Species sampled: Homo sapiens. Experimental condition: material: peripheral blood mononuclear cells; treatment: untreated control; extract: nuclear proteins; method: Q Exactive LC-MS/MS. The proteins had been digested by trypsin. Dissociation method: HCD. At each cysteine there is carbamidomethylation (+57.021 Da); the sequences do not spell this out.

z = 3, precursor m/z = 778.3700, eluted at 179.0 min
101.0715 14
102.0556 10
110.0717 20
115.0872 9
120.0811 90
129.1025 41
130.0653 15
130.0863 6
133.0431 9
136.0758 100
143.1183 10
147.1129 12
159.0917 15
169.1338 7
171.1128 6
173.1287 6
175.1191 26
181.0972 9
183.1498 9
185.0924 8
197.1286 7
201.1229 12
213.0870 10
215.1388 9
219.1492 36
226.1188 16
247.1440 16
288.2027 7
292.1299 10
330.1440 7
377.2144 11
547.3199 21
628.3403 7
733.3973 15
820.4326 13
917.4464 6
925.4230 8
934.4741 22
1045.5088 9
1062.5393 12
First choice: FVASCGFTPDVKVWEVCFGK [about even, 60%] or something else [about even, 40%]
Annotated peaks: 102.0556 is Imm-E; 120.0811 is Imm-F; 129.1025 is y1-H2O; 130.0863 is y1-NH3; 133.0431 is Imm-C(cam); 147.1129 is y1; 159.0917 is Imm-W; 219.1492 is a2; 247.1440 is b2; 925.4230 is y7